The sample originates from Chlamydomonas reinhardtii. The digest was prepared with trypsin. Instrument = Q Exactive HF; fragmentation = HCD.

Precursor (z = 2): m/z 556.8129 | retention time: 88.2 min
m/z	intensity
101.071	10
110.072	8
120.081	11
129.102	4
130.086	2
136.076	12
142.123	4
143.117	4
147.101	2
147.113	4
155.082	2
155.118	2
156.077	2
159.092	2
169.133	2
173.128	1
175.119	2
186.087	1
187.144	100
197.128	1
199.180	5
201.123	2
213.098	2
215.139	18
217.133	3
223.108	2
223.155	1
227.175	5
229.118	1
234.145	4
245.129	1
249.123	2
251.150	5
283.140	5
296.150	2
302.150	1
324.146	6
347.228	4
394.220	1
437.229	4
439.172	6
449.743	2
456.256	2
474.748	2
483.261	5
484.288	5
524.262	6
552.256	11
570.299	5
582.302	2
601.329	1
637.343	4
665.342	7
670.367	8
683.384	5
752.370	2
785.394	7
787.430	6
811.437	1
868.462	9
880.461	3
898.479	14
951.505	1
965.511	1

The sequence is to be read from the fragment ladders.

The precursor appears at m/z 556.8129 with charge 2+; its neutral mass is 1111.611 Da.

From a start of water plus a proton (19.018), the y ions read from the C-terminal end:
y1 147.113: +128.095 = K
y2 234.145: +87.032 = S
y3 347.228: +113.083 = L/I
y4 484.288: +137.060 = H
y5 670.367: +186.079 = W
y6 785.394: +115.027 = D
y7 898.479: +113.085 = L/I
Mass difference, last y ion to MH+: 214.14 = a mass that would fit L/I + T

That gives <214.14>LDWHLSK; these steps do not settle the rest. Leu and Ile weigh the same, so both are written L.

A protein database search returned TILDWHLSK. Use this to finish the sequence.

214.14 = TI (calculated 214.132)
Peptide mass: 1111.603 Da (calculated).

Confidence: highly likely
Fragment ions: 110.072 H immonium, 129.102 y1-H2O, 130.086 y1-NH3, 147.113 y1, 159.092 W immonium, 173.128 internal LS-CO, 187.144 a2, 197.128 b2-H2O, 199.180 internal IL-CO, 201.123 internal LS, 215.139 b2, 223.155 internal HL-CO, 227.175 internal IL, 229.118 internal LD, 234.145 y2, 251.150 internal HL, 296.150 internal WH-CO, 324.146 internal WH, 347.228 y3, 437.229 internal WHL, 439.172 internal DWH, 449.743 y7^2+, 474.748 b8-H2O^2+, 484.288 y4, 524.262 internal WHLS, 552.256 internal LDWH, 670.367 y5, 785.394 y6, 880.461 y7-H2O, 898.479 y7